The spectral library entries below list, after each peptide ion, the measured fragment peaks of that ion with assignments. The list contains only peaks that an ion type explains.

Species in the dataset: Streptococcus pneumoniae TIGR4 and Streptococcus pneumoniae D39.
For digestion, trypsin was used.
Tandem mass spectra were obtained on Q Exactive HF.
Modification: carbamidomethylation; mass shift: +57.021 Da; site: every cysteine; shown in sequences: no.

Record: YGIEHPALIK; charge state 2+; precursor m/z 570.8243
(86.0968,100) "imm(L/I)"
(136.0756,83) "imm(Y)"
(541.3677,66) "y5"
(147.1121,43) "y1"
(130.0857,42) "y1-NH3"
(282.1815,39) "int. PAL"
(129.1026,29) "y1-H2O"
(84.0812,23) "imm(K-NH3)"
(110.0712,22) "imm(H)"
(260.1960,18) "y2"
(169.0978,12) "int. PA"
(678.4226,12) "y6"
(143.1165,12) "int. GI-CO"
(334.1750,11) "b3"
(171.1122,10) "int. GI"
Reliability: 99%

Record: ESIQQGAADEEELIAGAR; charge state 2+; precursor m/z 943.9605
(1301.6412,100) "y13"
(1173.5916,57) "y11"
(374.2163,48) "y4"
(1102.5345,46) "y10"
(987.5067,42) "y9"
(312.1560,29) "b3-H2O"
(1244.6007,27) "y12"
(1412.6639,27) "y14-NH3"
(487.2940,21) "y5"
(858.4710,17) "y8"
(600.3837,16) "y6"
(770.8885,16) "y15-H2O++ 13C"
(242.1512,16) "int. IQ"
(1540.7158,16) "y15-NH3"
(217.0807,13) "b2"
(303.1769,13) "y3"
(257.1236,13) "int. QQ"
(770.3798,10) "y15-H2O++"
(329.1841,9) "int. SIQ"
(729.4310,9) "y7"
Reliability: 99%